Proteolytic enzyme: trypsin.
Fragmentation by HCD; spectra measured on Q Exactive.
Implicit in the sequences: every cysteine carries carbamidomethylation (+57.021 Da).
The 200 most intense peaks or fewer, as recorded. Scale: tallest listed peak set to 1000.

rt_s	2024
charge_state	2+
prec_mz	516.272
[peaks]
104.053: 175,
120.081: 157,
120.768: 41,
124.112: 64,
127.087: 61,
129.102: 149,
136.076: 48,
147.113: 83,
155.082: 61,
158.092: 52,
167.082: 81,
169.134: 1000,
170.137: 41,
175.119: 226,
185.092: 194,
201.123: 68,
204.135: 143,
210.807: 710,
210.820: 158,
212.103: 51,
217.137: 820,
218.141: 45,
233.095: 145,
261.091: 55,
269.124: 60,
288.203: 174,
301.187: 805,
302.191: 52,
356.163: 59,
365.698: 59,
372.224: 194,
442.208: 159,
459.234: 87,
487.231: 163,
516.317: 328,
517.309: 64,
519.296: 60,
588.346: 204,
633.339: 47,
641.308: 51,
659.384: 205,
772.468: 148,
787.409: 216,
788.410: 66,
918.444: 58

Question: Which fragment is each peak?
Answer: y1 at 147.113 | y2 at 204.135 | y3 at 301.187 | y4 at 372.224 | y5 at 519.296 | y6 at 633.339 | y7^2 at 365.698 | y8 at 787.409 | y9 at 918.444 | y1-H2O at 129.102 | a2 at 217.137 | int. GPN at 269.124 | immonium M at 104.053 | immonium F at 120.081 | a2 isotope at 218.141 | y3 isotope at 302.191 | y8 isotope at 788.410

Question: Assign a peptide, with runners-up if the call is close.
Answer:
* IMGPNFAPGK, 0.99

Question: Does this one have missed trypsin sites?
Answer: None present.

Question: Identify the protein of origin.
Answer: Tr-type G domain-containing protein (A0A1I8GCB3), residues 420 to 429; number of other genes with the same peptide: 9.

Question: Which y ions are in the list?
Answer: y1, y2, y3, y4, y5, y6, y7, y8 and y9.

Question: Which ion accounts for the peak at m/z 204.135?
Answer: m/z 204.135 corresponds to y2, i.e. the last 2 residues (GK), charge 1+.